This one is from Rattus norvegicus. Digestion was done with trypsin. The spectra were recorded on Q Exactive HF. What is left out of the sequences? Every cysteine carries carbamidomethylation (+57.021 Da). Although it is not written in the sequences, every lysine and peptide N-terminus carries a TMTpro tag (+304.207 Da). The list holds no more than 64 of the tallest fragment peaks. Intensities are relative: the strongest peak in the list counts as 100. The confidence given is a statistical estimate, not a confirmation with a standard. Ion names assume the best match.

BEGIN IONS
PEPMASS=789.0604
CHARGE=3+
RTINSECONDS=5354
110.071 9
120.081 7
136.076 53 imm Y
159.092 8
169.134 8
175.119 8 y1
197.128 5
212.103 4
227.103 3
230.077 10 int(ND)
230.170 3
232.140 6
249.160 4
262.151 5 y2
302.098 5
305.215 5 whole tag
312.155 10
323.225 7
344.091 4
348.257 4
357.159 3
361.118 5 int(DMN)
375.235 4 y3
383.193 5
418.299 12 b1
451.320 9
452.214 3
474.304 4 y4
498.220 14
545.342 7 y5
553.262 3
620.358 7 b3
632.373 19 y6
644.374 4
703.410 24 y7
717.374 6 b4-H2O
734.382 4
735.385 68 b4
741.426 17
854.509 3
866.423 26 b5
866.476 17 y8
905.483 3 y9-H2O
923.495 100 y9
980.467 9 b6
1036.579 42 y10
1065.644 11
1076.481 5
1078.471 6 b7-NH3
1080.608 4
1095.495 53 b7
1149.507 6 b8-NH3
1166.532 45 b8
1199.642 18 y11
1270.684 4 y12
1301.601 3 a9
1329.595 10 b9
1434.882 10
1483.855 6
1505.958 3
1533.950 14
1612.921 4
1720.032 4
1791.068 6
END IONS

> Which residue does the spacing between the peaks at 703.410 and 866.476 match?
Delta = 163.066; match: tyrosine (Y) (residue mass 163.063).

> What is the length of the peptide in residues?
Residue count: 19.

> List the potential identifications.
IDSDMNDAYLGYASAVISR [99%]

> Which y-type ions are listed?
y1, y2, y3, y4, y5, y6, y7, y8, y9, y10, y11 and y12.

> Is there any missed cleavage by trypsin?
Missed sites: 0.

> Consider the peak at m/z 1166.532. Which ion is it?
m/z 1166.532 corresponds to b8, i.e. the first 8 residues (IDSDMNDA), charge 1+.

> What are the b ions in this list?
b1, b3, b4, b5, b6, b7, b8 and b9.